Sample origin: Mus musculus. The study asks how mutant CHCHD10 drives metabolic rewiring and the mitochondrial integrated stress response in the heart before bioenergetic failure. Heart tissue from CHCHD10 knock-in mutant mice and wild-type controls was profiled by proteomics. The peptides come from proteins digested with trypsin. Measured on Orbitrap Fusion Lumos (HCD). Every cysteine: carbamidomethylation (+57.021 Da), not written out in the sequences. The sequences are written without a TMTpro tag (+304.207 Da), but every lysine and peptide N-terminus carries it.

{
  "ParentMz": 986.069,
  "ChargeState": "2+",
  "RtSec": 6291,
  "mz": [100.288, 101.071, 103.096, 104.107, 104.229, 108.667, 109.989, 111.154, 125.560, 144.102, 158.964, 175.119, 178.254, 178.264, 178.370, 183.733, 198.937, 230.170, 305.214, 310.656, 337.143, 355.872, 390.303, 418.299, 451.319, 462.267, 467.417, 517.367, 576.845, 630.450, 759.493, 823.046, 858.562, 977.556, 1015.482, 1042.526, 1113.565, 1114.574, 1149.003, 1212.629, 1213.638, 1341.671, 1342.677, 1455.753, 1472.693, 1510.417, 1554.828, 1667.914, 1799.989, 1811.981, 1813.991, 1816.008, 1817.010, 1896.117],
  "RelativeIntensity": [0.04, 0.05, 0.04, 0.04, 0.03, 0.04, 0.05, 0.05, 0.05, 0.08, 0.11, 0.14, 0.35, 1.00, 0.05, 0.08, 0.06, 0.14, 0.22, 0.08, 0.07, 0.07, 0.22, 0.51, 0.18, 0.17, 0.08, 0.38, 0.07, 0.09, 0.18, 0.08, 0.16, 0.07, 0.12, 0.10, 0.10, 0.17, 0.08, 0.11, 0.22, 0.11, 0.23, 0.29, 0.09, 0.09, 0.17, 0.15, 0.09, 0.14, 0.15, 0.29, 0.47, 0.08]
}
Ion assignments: 175.12 -> y1 | 462.27 -> y4 | 1042.53 -> y9 | 1113.57 -> y10 | 1212.63 -> y11 | 1341.67 -> y12 | 418.30 -> b1 | 517.37 -> b2 | 630.45 -> b3 | 759.49 -> b4 | 858.56 -> b5 | 390.30 -> a1 | 977.56 -> precursor-17^2 | 101.07 -> imm. Q | 305.21 -> intact tag
Matches:
  LVLEVAQH[+15.9949]LGESTVR 70%
Neutral mass: 1970.123 Da